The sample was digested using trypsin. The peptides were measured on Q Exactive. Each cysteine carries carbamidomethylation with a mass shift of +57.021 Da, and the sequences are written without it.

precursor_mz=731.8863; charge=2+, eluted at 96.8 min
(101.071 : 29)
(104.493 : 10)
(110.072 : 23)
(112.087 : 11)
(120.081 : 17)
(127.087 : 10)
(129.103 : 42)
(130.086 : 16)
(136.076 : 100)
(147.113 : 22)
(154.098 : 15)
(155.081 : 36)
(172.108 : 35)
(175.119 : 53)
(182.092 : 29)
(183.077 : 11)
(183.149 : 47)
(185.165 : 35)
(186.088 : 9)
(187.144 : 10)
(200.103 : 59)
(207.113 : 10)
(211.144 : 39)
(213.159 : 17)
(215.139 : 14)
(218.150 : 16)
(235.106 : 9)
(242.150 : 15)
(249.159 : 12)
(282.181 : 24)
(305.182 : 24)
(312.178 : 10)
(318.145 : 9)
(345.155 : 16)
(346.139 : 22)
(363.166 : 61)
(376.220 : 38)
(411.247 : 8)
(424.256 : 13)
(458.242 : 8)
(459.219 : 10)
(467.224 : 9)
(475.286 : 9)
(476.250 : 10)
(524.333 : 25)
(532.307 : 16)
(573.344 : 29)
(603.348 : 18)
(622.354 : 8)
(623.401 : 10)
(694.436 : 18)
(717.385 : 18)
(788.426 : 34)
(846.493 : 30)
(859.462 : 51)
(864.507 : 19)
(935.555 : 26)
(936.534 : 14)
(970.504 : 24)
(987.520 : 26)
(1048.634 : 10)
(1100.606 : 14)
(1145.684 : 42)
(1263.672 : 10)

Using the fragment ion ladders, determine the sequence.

Neutral mass 1461.758 Da (precursor m/z 731.8863, 2+).

y series, read from the C-terminus, starting from water plus a proton (19.018):
y1 147.113: +128.095 = K
y2 218.150: +71.037 = A
y3 305.182: +87.032 = S
y4 376.220: +71.038 = A
y5 475.286: +99.066 = V
y6 532.307: +57.021 = G
y7 603.348: +71.041 = A
y8 717.385: +114.037 = N
y9 788.426: +71.041 = A
y10 859.462: +71.036 = A
y11 987.520: +128.058 = Q
y12 1100.606: +113.086 = L/I
y13 1263.672: +163.066 = Y
From the last y ion to the whole peptide (MH+): 199.09 = a gap that fits A + Q (order open)

b ladder as read from the N-terminus, with a proton (1.007) as the base:
b2 200.103: +199.096 = a gap that fits A + Q (order open)
b3 363.166: +163.063 = Y
b4 476.250: +113.084 = L/I

From these steps alone: [gap 199.096]YLQAANAGVASAK. Read L as L or I.

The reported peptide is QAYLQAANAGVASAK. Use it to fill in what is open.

Gap 199.096 -> QA (199.096)
Calculated mass 1461.758 Da; observed 1461.758 Da.

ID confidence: 99%
Annotation: 101.071 is a1, 129.103 is y1-H2O, 130.086 is y1-NH3, 136.076 is imm Y, 147.113 is y1, 172.108 is a2, 182.092 is b2-H2O, 183.077 is b2-NH3, 186.088 is int AN, 200.103 is b2, 207.113 is int AY-CO, 218.150 is y2, 235.106 is int AY, 242.150 is int LQ, 305.182 is y3, 345.155 is b3-H2O, 346.139 is b3-NH3, 363.166 is b3, 376.220 is y4, 458.242 is b4-H2O, 459.219 is b4-NH3, 475.286 is y5, 476.250 is b4, 532.307 is y6, 603.348 is y7, 717.385 is y8, 788.426 is y9, 859.462 is y10, 970.504 is y11-NH3, 987.520 is y11, 1100.606 is y12, 1263.672 is y13